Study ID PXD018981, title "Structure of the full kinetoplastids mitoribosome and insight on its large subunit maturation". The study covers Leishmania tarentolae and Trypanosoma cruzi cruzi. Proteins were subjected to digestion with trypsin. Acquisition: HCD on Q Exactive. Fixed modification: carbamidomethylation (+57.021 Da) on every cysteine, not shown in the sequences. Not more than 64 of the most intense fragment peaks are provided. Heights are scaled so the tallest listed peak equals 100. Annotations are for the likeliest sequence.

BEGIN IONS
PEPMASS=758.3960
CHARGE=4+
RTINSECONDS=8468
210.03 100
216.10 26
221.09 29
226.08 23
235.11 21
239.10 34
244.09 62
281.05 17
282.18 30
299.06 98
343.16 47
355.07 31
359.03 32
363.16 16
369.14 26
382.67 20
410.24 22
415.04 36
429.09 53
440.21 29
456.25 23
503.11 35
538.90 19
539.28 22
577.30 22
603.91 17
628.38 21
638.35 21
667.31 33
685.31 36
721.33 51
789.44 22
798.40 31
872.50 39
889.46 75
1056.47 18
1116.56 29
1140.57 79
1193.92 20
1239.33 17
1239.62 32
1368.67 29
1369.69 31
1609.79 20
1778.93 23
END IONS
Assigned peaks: y7 (789.44); y11 (1239.62); y12 (1368.67); y16++ (889.46); b7 (685.31); b8 (798.40); b11 (1140.57); b4-H2O (369.14); b7-H2O (667.31); internal IPA (282.18); internal DVQ (343.16); internal PALQ (410.24); internal LVNE (456.25); internal PALQE (539.28)
Match: EAADVQALVNEIPALQEVSTYASHLYAK
Confidence in the match: fairly high, 90%
Molecular formula: C135H212N34O45
Backbone bonds with an ion: 7 of 27
Species: Leishmania tarentolae
Precursor neutral mass: 3029.555 Da